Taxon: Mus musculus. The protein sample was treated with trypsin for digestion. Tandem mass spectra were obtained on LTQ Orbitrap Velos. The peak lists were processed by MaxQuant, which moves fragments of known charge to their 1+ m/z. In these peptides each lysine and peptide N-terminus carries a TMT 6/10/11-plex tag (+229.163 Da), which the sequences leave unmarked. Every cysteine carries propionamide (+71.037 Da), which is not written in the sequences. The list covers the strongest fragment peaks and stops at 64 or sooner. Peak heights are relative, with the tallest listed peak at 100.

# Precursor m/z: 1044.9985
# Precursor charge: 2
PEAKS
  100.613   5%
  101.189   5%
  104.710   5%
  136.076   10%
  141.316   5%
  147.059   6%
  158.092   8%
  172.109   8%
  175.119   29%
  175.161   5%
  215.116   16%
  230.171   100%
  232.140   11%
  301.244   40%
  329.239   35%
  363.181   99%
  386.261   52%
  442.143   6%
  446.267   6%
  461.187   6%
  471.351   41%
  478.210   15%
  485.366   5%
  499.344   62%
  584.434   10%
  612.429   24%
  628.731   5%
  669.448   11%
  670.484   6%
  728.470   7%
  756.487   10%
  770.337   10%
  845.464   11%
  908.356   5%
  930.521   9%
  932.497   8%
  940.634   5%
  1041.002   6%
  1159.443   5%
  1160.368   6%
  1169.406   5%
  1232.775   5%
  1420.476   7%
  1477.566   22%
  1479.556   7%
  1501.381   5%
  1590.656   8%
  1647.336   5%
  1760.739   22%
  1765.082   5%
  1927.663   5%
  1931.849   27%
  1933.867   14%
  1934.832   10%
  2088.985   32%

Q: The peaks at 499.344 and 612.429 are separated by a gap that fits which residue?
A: For a gap of 113.085, the match is leucine or isoleucine (L/I), with residue mass 113.084.

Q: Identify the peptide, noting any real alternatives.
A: VGLIGSCTNSSYEDMGR (99%)

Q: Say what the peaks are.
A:
y1 175.119
y2 232.140
y3 363.181
y4 478.210
y13 1477.566
y14 1590.656
y16 1760.739
b1 329.239
b2 386.261
b3 499.344
b4 612.429
b5 669.448
b6 756.487
b7 930.521
y1-NH3 158.092
y2-NH3 215.116
y4-NH3 461.187
a1 301.244
a3 471.351
a4 584.434
prec 2088.985
imm. Y 136.076
cleaved tag 230.171